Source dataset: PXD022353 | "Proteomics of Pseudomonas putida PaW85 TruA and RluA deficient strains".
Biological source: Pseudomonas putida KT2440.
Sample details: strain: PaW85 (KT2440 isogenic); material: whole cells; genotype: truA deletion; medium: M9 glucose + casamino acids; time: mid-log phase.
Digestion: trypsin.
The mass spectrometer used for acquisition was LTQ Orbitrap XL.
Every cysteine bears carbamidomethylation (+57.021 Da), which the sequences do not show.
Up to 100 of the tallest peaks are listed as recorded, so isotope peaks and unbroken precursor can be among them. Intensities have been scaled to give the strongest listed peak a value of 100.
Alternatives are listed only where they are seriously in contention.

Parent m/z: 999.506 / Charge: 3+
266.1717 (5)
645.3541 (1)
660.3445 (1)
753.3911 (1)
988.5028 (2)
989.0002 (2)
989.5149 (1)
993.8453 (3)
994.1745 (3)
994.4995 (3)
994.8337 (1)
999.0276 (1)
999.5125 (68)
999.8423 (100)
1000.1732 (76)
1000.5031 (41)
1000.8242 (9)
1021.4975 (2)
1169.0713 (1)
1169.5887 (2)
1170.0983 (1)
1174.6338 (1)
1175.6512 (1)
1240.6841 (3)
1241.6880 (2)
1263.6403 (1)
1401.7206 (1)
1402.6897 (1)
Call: RFAGIDVFDIEVESESPQAFIDTVRR
Assignment confidence: 0.60
Neutral mass: 2995.496 Da
Fragment assignments: 999.8423 [prec^3+ M+1], 1000.1732 [prec^3+ M+2], 999.5125 [prec^3+], 1000.5031 [prec^3+ M+3], 266.1717 [y4^2+], 994.1745 [prec-17^3+ M+1], 993.8453 [prec-17^3+], 988.5028 [y17^2+], 1021.4975 [b9], 989.0002 [y17^2+ M+1], 645.3541 [y11^2+], 1402.6897 [b25-18^2+], 660.3445 [b6], 1263.6403 [b11], 1169.0713 [y20^2+], 753.3911 [y13^2+], 1401.7206 [y12-17]